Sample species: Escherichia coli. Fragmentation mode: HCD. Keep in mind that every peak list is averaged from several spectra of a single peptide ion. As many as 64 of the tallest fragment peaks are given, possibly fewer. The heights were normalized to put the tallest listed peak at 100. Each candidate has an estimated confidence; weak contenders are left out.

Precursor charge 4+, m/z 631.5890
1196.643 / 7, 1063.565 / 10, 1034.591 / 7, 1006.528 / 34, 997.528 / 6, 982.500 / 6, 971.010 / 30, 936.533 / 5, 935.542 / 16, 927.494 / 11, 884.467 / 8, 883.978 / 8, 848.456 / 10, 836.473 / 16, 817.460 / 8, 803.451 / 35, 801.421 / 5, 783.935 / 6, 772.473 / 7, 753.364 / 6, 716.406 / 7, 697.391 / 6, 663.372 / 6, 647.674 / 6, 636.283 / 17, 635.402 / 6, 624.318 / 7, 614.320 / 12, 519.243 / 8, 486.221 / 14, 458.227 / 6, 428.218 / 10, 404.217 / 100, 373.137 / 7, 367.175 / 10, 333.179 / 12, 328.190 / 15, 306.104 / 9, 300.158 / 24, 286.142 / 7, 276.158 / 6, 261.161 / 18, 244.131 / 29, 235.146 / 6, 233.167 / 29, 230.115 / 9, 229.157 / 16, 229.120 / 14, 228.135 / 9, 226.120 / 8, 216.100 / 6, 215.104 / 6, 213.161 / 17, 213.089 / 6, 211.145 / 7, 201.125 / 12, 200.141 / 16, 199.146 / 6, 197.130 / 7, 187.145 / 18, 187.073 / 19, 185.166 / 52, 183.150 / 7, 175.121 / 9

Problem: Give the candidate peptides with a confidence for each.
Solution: LVDALASSAEIEKTLTKEFGWSK
Reliability: near certain, 99%

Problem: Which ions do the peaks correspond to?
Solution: 185.166: a2, 1006.528: y18++, 971.010: y17++, 300.158: int(DAL), 213.161: b2, 328.190: b3, 927.494: y16++, 848.456: y14++, 883.978: y15++, 884.467: y15++ iso1, 286.142: int(VDA), 624.318: y5, 1196.643: y10, 997.528: y18-H2O++, 783.935: y13++, 982.500: y8, 753.364: y6, 647.674: y17+++

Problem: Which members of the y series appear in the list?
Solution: y5, y6, y8, y10, y13, y14, y15, y16, y17 and y18.

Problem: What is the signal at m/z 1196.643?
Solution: Peak at m/z 1196.643, assigned y10: the last 10 residues (TLTKEFGWSK), charge 1+.

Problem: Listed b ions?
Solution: b2 and b3.